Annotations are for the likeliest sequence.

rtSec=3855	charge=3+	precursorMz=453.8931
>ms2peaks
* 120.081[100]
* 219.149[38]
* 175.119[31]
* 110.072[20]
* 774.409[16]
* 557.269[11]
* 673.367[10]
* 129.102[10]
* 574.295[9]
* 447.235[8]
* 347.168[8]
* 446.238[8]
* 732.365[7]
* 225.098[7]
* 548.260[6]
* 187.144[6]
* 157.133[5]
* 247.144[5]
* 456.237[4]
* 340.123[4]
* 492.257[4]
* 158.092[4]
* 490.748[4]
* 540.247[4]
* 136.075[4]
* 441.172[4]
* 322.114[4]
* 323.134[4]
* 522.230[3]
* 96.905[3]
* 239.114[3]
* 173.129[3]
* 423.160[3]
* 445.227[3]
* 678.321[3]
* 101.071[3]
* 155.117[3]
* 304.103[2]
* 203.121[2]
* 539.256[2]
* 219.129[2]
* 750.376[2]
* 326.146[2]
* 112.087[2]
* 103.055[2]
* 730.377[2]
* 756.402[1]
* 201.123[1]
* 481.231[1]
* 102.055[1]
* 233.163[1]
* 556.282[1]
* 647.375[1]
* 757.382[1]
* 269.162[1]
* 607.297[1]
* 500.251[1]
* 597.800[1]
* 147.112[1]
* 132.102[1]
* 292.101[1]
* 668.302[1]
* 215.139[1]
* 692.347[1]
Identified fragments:
mz,ion
175.119,y1
347.168,y3
446.238,y4
574.295,y5
673.367,y6
774.409,y7
456.237,y8^2
557.269,y10^2
247.144,b2
158.092,y1-NH3
556.282,y5-H2O
756.402,y7-H2O
757.382,y7-NH3
447.235,y8-H2O^2
490.748,y9-H2O^2
548.260,y10-H2O^2
597.800,y11-H2O^2
219.149,a2
173.129,internal TV-CO
201.123,internal TV
225.098,internal SH
239.114,internal HT
322.114,internal DSH-H2O
326.146,internal SHT
340.123,internal DSH
441.172,internal DSHT
101.071,immonium Q
110.072,immonium H
112.087,immonium R-NH3
120.081,immonium F
Plausible peptides:
  FVDSHTVQVGDR, 99%
Modifications: none
Intensity explained: 78%
Backbone bonds with an ion: 8 of 11
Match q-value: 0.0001
Precursor neutral mass: 1358.657 Da

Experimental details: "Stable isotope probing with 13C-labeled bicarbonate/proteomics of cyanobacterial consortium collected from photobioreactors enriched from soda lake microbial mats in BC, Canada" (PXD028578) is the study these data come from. Conditions of this sample: organism: cyanobacterial consortium (Candidatus Phormidium alkaliphilum with heterotrophic bacteria); material: cell pellet; treatment: 13C-bicarbonate (2% 13C); setting: stirred photobioreactor, 16:8 h light:dark. Protease: trypsin. Fragmentation: HCD; instrument: Q Exactive.